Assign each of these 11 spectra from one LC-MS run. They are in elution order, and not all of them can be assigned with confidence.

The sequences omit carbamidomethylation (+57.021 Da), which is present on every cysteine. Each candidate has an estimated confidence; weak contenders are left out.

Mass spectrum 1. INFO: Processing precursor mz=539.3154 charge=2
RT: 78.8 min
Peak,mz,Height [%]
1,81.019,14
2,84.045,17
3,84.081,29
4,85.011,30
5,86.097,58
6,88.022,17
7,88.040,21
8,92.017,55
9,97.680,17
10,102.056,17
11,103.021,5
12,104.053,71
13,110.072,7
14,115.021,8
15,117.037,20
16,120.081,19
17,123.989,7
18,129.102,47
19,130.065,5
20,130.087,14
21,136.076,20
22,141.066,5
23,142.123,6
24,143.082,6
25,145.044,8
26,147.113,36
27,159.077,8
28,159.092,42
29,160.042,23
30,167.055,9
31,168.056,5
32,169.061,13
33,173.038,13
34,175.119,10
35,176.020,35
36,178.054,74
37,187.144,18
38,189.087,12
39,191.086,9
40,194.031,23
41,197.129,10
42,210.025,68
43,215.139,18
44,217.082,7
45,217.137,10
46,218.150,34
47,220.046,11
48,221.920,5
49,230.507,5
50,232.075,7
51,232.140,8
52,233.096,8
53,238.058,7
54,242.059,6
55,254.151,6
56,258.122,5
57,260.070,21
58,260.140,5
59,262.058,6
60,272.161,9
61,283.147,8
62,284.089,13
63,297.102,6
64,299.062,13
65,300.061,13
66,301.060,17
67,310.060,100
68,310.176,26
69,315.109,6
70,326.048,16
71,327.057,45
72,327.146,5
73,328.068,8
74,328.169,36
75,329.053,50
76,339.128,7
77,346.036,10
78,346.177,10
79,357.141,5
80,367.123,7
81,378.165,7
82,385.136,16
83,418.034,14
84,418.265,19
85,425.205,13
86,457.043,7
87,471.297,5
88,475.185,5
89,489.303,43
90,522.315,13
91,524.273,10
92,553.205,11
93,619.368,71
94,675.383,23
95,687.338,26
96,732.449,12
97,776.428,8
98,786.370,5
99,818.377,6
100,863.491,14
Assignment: LTMLPPHIR, 0.99
Backbone bonds with an ion: 5 of 8; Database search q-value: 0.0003; Residues the ladder does not order: L1-T2, P6-I8
Assignments:
L/I immonium 86.10
M immonium 104.05
H immonium 110.07
y1 175.12
a2 187.14
b2-H2O 197.13
b2 215.14
b3-H2O 328.17
b3 346.18
y4 522.32
y5 619.37
y6 732.45
y7 863.49

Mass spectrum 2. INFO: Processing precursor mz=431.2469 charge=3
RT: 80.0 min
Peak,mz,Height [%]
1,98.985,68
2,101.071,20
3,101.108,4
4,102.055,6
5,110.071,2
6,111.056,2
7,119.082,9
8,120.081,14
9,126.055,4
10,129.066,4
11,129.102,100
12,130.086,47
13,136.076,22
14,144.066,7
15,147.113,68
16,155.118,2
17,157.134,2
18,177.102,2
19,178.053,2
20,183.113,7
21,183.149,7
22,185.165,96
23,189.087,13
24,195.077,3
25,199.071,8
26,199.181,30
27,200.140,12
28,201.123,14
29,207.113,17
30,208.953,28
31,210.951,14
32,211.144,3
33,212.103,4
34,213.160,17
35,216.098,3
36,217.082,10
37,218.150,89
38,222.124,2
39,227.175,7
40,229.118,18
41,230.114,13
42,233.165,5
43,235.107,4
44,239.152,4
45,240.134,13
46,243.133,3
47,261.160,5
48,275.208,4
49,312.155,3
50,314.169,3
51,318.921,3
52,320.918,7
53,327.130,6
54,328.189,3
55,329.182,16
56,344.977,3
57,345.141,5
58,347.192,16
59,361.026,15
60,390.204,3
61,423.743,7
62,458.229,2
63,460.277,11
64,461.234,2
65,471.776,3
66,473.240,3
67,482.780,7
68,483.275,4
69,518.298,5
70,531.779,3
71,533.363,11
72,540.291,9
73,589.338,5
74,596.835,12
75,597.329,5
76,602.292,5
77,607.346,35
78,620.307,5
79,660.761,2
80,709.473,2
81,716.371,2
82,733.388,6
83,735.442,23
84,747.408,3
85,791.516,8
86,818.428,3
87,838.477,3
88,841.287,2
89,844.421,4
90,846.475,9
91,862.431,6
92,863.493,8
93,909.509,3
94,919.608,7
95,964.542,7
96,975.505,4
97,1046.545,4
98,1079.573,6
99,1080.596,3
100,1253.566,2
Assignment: VLDTQKFLEAK, 0.99
Backbone bonds with an ion: 10 of 10; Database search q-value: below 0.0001; Residues the ladder does not order: none
Assignments:
Q immonium 101.07
K immonium 101.11
E immonium 102.06
F immonium 120.08
y1-H2O 129.10
y1-NH3 130.09
y1 147.11
a2 185.17
internal-DT-CO 189.09
internal-DT-H2O 199.07
y2-H2O 200.14
y2-NH3 201.12
internal-TQ-H2O 212.10
b2 213.16
internal-DT 217.08
y2 218.15
internal-LD 229.12
internal-TQ 230.11
internal-FL-CO 233.17
internal-LE 243.13
internal-FL 261.16
internal-LEA 314.17
internal-DTQ-H2O 327.13
b3 328.19
y3-H2O 329.18
internal-DTQ 345.14
y3 347.19
internal-FLE 390.20
y7-NH3++ 423.74
y4 460.28
y8++ 482.78
internal-KFLE 518.30
y9-NH3++ 531.78
y9++ 540.29
y5-H2O 589.34
y10++ 596.84
y5 607.35
y6 735.44
y7-NH3 846.48
y7 863.49
y8 964.54
y9 1079.57

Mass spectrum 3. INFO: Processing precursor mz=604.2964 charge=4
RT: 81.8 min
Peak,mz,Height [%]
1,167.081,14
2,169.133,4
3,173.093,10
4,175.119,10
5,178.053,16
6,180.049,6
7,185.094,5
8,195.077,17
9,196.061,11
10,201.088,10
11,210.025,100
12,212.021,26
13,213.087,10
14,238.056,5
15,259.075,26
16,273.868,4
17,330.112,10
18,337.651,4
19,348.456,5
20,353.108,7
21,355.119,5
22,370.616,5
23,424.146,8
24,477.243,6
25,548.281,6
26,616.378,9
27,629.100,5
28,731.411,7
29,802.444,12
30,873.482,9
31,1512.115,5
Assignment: EM[+15.9949]AETAEAGHVASLQAADAEKLR, 0.60
Assignments:
y1 175.12
b2-CH4SO 213.09
b2-H2O 259.08
b3-H2O 330.11
y5 616.38
y6 731.41
y7 802.44
y8 873.48

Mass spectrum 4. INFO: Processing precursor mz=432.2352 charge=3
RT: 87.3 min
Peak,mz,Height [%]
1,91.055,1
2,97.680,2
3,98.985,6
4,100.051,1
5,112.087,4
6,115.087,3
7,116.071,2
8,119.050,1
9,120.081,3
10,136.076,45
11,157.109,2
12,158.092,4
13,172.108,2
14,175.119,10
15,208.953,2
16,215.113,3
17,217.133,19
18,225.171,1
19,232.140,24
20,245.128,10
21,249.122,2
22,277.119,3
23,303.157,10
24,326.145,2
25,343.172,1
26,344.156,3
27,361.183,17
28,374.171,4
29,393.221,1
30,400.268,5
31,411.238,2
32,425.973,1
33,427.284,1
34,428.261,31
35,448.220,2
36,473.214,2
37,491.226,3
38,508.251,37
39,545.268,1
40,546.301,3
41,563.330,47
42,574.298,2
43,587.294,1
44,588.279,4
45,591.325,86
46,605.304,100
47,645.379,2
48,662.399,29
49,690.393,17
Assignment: RLSAYVPFEGR, 0.99
Backbone bonds with an ion: 7 of 10; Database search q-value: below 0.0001; Residues the ladder does not order: R1-A4
Assignments:
R-NH3 immonium 112.09
F immonium 120.08
Y immonium 136.08
y1-H2O 157.11
y1-NH3 158.09
y1 175.12
y2-NH3 215.11
internal-PF-CO 217.13
y2 232.14
internal-PF 245.13
internal-FE-CO 249.12
internal-FE 277.12
y5++ 303.16
y3-H2O 343.17
y3-NH3 344.16
y3 361.18
internal-PFE 374.17
a4 400.27
b4-NH3 411.24
b4 428.26
y4-NH3 491.23
y4 508.25
a5 563.33
b5-NH3 574.30
y5-H2O 587.29
y5-NH3 588.28
b5 591.33
y5 605.30
a6 662.40
b6 690.39

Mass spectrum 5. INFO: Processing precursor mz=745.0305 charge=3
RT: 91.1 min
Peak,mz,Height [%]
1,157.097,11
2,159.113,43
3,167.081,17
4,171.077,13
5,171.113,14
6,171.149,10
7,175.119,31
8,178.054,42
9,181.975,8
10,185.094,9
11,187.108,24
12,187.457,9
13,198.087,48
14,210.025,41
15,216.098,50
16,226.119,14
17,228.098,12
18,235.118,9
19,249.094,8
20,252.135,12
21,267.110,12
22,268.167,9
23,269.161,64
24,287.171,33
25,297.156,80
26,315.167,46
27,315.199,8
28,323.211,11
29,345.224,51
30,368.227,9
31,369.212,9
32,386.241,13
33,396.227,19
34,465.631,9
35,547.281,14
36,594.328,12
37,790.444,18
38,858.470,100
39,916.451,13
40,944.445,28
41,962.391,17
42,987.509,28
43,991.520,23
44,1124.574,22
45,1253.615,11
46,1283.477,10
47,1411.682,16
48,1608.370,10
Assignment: AGSVVSSAYSAEHEPLTSDGLR, 0.90
Backbone bonds with an ion: 10 of 21; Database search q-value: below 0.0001; Residues the ladder does not order: A1-S3, V5-Y9, S10-A11, P15-T17, S18-D19, G20-L21
Assignments:
internal-SV-CO 159.11
internal-GL 171.11
y1 175.12
internal-SV 187.11
b3-H2O 198.09
b3 216.10
internal-EH 267.11
a4 287.17
b4-H2O 297.16
b4 315.17
y3 345.22
b5-H2O 396.23
y5 547.28
y8 858.47
y9 987.51
y10 1124.57
y11 1253.62
y13 1411.68
Looks chimeric with: SERGQIDSAPSLGGSPVFTQAK, charge 3, m/z 744.71; its peaks: y5 594.33, y7 790.44, b9 944.45, y10 991.52

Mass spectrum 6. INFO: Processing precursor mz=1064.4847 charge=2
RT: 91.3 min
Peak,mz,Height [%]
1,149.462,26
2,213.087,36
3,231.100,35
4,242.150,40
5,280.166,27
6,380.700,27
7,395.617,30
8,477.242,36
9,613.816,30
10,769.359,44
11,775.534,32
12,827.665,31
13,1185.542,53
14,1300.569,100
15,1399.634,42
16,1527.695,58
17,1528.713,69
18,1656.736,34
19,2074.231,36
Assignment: ETLQEGAVDTSEVEYSTNR, 0.90
Backbone bonds with an ion: 8 of 18; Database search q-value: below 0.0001; Residues the ladder does not order: E1-T2, L3-Q4, G6-A7, T10-V13, E14-Y15, S16-R19
Assignments:
b2-H2O 213.09
b2 231.10
internal-LQ 242.15
y4 477.24
y6 769.36
y10 1185.54
y11 1300.57
y12 1399.63
y14 1527.70
y15 1656.74

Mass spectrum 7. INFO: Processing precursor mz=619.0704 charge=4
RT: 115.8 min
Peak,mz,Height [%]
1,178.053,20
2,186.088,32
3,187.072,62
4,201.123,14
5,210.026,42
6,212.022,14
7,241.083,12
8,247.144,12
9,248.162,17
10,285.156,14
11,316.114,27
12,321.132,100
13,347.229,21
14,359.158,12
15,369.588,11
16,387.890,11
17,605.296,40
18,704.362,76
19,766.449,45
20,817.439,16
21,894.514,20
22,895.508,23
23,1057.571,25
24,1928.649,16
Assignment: DDKVFVIGEEVGQYQGAYKVTK, 0.90
Backbone bonds with an ion: 9 of 21; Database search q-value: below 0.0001; Residues the ladder does not order: D1-K3, V4-F5, G8-Q13, G16-K19, T21-K22
Assignments:
y2 248.16
internal-VGQ 285.16
internal-GEE 316.11
y3 347.23
b3 359.16
b5 605.30
b6 704.36
y7 766.45
b7 817.44
y8 894.51
y9 1057.57

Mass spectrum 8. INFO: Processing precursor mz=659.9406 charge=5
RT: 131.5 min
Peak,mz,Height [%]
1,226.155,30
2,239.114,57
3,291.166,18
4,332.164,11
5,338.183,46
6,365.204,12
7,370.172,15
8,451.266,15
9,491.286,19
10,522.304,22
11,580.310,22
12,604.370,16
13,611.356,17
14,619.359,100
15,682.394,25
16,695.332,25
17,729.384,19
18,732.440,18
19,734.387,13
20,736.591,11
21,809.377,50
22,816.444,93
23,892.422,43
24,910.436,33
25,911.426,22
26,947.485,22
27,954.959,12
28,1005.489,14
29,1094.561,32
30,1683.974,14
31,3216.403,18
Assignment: THVLEDNTVSMIPKHELEKFMPDISLGSK, 0.90
Backbone bonds with an ion: 13 of 28; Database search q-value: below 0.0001; Residues the ladder does not order: T1-H2, V9-K19, P22-D23, S25-L26, G27-K29
Assignments:
internal-PK 226.16
b2 239.11
y3 291.17
internal-SMI 332.16
b3 338.18
b4 451.27
y5 491.29
b5 580.31
y6 604.37
b6 695.33
internal-PKHELE 734.39
b7 809.38
y8 816.44
b8-H2O 892.42
b8 910.44
y9 947.49
y10 1094.56

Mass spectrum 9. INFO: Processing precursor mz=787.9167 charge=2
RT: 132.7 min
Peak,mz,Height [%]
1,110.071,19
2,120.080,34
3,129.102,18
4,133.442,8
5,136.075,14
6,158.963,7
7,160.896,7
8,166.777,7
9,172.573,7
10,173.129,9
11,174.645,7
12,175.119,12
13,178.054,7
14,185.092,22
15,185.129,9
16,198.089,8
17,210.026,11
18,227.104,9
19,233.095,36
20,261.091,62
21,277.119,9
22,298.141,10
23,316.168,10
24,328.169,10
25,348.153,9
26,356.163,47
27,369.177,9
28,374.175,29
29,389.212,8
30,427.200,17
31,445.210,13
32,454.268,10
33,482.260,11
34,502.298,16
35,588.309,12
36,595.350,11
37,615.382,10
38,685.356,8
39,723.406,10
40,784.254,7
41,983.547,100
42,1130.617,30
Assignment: EMLAFPEAALLQNK, 0.99
Backbone bonds with an ion: 7 of 13; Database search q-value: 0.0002; Residues the ladder does not order: E1-M2, P6-A9, Q12-K14
Assignments:
F immonium 120.08
y1-H2O 129.10
internal-LA 185.13
internal-PE 227.10
a2 233.10
b2 261.09
internal-PEA 298.14
internal-MLA 316.17
b3-H2O 356.16
internal-PEAA 369.18
b3 374.18
y3 389.21
b4-H2O 427.20
b4 445.21
internal-PEAAL 482.26
y4 502.30
y5 615.38
y9 983.55
y10 1130.62

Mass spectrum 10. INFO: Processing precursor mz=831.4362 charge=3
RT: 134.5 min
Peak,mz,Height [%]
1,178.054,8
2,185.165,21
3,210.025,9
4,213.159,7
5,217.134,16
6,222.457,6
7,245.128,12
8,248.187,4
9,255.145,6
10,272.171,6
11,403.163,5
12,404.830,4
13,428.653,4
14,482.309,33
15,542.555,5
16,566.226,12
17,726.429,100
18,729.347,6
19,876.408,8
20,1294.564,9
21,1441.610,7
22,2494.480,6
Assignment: VLPSSMYPKDVSSDFIPFPLPR, 0.60
Assignments:
a2 185.17
b2 213.16
internal-PF-CO 217.13
internal-PF 245.13
y2-NH3 255.15
y2 272.17
internal-PSSM 403.16
y4 482.31
internal-PSSMY 566.23
y6 726.43

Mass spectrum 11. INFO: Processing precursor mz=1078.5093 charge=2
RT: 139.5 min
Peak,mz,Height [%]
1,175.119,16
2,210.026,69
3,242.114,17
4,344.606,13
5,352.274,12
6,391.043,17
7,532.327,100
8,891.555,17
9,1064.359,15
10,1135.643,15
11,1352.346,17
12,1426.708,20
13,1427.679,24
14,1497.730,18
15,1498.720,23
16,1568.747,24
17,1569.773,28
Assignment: TSAEAQAACMEDVFIPFLR, 0.90
Backbone bonds with an ion: 7 of 18; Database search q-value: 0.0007; Residues the ladder does not order: T1-Q6, C9-M10, E11-D12, V13-I15, P16-L18
Assignments:
y1 175.12
b3-H2O 242.11
y4 532.33
y7 891.56
y9 1135.64
y11 1426.71
y12 1497.73
y13 1568.75

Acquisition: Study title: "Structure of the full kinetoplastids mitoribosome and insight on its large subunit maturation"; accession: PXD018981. Species in the dataset: Leishmania tarentolae and Trypanosoma cruzi cruzi. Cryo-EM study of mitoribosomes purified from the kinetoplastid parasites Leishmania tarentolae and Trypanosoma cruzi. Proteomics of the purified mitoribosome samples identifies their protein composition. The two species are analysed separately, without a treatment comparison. The protease used was trypsin. The instrument was Q Exactive.